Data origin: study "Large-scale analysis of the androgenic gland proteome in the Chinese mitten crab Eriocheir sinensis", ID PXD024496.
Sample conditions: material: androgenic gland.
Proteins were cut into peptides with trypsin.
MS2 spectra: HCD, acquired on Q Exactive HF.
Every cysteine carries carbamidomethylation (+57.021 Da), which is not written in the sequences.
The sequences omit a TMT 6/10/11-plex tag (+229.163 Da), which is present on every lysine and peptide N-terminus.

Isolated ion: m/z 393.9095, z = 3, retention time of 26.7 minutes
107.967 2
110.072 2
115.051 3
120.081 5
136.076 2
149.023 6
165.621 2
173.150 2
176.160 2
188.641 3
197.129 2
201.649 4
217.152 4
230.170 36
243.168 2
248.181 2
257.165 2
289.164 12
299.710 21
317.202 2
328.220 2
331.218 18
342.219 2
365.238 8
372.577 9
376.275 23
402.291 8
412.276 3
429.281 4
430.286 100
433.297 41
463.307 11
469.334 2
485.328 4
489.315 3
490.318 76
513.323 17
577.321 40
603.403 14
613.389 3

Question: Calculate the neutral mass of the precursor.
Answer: 1178.707 Da, obtained as 3 × (m/z − 1.00728).

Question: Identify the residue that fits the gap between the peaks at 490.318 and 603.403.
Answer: The separation is 113.085, consistent with leucine or isoleucine (L/I) at residue mass 113.084.

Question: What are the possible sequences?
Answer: TVM[+15.9949]IGGK [0.99]

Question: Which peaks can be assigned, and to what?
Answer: 376.275 (y1), 188.641 (y1++), 433.297 (y2), 217.152 (y2++), 490.318 (y3), 603.403 (y4), 331.218 (b1), 430.286 (b2), 577.321 (b3), 412.276 (b2-H2O), 513.323 (b3-CH4SO), 402.291 (a2), 372.577 (parent-CH4SO+++), 115.051 (int(GG)), 230.170 (whole tag)

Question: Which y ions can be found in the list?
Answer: y1, y2, y3 and y4.